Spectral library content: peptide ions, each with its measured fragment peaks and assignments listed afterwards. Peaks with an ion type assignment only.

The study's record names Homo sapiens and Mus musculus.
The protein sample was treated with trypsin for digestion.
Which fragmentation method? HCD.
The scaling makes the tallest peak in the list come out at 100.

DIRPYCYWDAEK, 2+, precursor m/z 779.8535
129.102	39	y1-H2O
130.086	32	y1-NH3
136.075	12	Imm-Y
147.113	59	y1
159.076	3	int. DA-CO
159.091	20	Imm-W
173.091	3	int. AE-CO
187.071	3	int. DA
201.086	4	int. AE
201.123	13	a2
229.118	4	b2
258.144	26	y2-H2O
270.191	4	int. IR
276.155	22	y2
302.114	7	int. WD
347.192	36	y3
373.151	2	int. WDA
385.219	17	b3
462.218	16	y4
465.175	3	int. YWD
549.250	6	b8^2
587.745	3	y9^2
606.760	6	b9^2
642.274	2	b10^2
645.334	4	b5
648.300	6	y5
657.283	5	y10-NH3^2
665.793	5	y10^2
713.330	4	y11-H2O^2
713.837	5	y11-H2O^2+i
722.339	100	y11^2
748.344	13	b6
770.850	9	precursor-H2O^2
771.348	14	precursor-H2O^2+i
811.365	3	y6
828.303	6	int. PYCYWD
883.408	7	a7
911.407	34	b7
914.375	4	y7
1069.486	10	a8
1097.485	34	b8
1156.469	2	y9-H2O
1174.488	24	y9
1212.513	78	b9
1255.555	3	a10
1283.551	31	b10
1313.571	3	y10-NH3
1412.595	39	b11
Certainty: confident

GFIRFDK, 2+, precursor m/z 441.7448
112.087	1	Imm-R-NH3
120.081	59	Imm-F
129.102	31	y1-H2O
129.114	2	Imm-R
130.086	36	y1-NH3
147.113	35	y1
177.102	100	a2
205.097	17	b2
233.164	4	int. FI-CO
244.130	2	y2-H2O
245.114	2	y2-NH3
261.160	2	int. FI
262.140	7	y2
263.104	1	int. FD
270.192	3	int. IR
318.181	2	b3
339.700	10	y5^2
391.196	1	y3-H2O
404.228	2	y6-H2O^2
409.208	4	y3
413.235	21	y6^2
417.260	2	int. FIR
419.202	4	int. RFD
432.739	5	precursor-H2O^2
446.287	2	a4
474.281	12	b4
532.287	18	int. IRFD
547.298	8	y4-H2O
548.286	8	y4-NH3
565.310	23	y4
593.356	6	a5
621.350	3	b5
660.383	16	y5-H2O
661.368	16	y5-NH3
678.393	64	y5
736.378	61	b6
825.459	2	y6
Certainty: confident

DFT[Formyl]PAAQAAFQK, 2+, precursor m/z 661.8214
120.081	23	Imm-F
129.102	27	y1-H2O
130.087	6	y1-NH3
141.102	9	int. PA-CO
147.113	15	y1
169.097	13	int. PA
235.108	100	a2
240.135	10	int. PAA
245.094	3	b2-H2O
257.162	5	y2-H2O
258.145	8	y2-NH3
263.102	48	b2
271.141	3	int. AAQ
275.171	11	y2
276.135	4	int. FQ
368.193	6	int. PAAQ
392.146	9	b3
422.244	10	y3
439.232	5	int. PAAQA
466.254	34	y9^2
493.279	10	y4
510.270	7	int. PAAQAA
521.773	6	y10-H2O^2
564.314	14	y5
675.348	5	y6-NH3
692.375	14	y6
763.410	34	y7
817.412	3	y8-NH3
834.448	30	y8
931.499	72	y9
1042.529	25	y10-H2O
1060.540	5	y10
Certainty: probable

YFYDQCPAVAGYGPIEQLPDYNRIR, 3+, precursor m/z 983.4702
120.081	10	Imm-F
136.076	26	Imm-Y
169.097	2	int. PA
175.119	4	y1
232.075	2	int. QC
244.093	2	int. DQ
251.102	1	int. YD-CO
268.167	1	int. PAV
279.098	3	int. YD
283.144	35	a2
288.203	3	y2
311.138	21	b2
347.102	2	int. DQC
407.156	4	int. YDQ
426.165	2	int. FYD
467.252	3	y7^2
474.202	2	b3
510.162	4	int. YDQC
554.224	2	int. FYDQ
589.228	3	b4
652.337	1	y10^2
717.289	2	b5
721.411	9	y5
757.408	2	y12^2
785.915	6	y13^2
792.300	1	a6
820.295	3	b6
895.963	16	y15^2
916.458	3	y7-NH3
931.482	24	y16^2
981.012	10	y17^2
1016.529	5	y18^2
1056.050	1	y19-H2O^2
1056.548	5	y19-NH3^2
1065.063	100	y19^2
1108.052	2	y20-NH3^2
1116.566	42	y20^2
1157.606	1	y9-NH3
1171.586	2	y21-H2O^2
1172.084	11	y21-NH3^2
1174.634	2	y9
1180.593	25	y21^2
1229.600	3	y22-NH3^2
1238.107	30	y22^2
1319.639	41	y23^2
1553.793	1	y13-NH3
Certainty: confident